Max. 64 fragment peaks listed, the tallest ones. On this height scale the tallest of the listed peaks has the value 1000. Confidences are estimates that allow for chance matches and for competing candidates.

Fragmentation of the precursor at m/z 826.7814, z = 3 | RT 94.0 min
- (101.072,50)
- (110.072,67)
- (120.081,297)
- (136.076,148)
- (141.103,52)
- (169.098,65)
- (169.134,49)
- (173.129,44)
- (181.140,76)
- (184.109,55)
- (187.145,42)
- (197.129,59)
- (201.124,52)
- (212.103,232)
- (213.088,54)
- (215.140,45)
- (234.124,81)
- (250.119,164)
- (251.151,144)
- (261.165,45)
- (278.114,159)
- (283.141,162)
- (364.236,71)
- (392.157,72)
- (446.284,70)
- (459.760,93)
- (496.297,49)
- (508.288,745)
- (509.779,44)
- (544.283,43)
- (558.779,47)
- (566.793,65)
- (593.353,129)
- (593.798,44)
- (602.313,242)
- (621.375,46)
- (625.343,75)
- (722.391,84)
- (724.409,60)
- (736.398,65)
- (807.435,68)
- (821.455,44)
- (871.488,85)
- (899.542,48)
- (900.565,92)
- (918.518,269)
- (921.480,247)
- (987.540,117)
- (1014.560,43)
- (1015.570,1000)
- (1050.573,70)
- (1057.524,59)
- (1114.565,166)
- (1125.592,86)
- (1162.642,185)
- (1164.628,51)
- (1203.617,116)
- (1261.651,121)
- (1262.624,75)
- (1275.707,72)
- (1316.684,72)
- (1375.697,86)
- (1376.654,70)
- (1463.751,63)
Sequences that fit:
  LHLSGIDANPNALFPPVEFPAPR(+6) (0.99)
Intensity explained: 72%
Backbone bonds with an ion: 18 of 22
Source protein: Fatty acid synthase (FASN, P49327)
Position in protein: 803-825
Annotation: imm H (110.072) | imm F (120.081) | internal PA-CO (141.103) | internal PA (169.098) | internal PV-CO (169.134) | internal LS-CO (173.129) | y1 (181.140) | internal NP-CO (184.109) | internal PV (197.129) | internal LS (201.124) | internal NP (212.103) | b2 (251.151) | y2-NH3 (261.165) | internal ANP (283.141) | b3 (364.236) | y4 (446.284) | y8++ (459.760) | b5 (508.288) | b10++ (509.779) | b11++ (566.793) | y5 (593.353) | b12-NH3++ (593.798) | b12++ (602.313) | b6 (621.375) | y6 (722.391) | b7 (736.398) | b8 (807.435) | y7 (821.455) | y8 (918.518) | b9 (921.480) | y9 (1015.570) | b11-H2O (1114.565) | y10 (1162.642) | b12 (1203.617) | y11 (1275.707) | b13 (1316.684) | b14 (1463.751)

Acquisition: Taxon: Homo sapiens. Quantitative proteomic characterization of stomach (gastric) cancer cell lines using a SILAC-labelled reference proteome as an internal standard. Several gastric cancer cell lines (SNU-1, SNU-5, SNU-16, MKN-45, MKN-74) were analysed with replicates and peptide fractionation. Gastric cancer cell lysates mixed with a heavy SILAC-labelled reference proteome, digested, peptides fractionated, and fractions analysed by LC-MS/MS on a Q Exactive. The sample: strain: SNU-16; material: cells; health: stomach cancer; fraction: fraction 6. The peptides come from proteins digested with trypsin. Peptides were fragmented with HCD and the spectra were recorded on Q Exactive.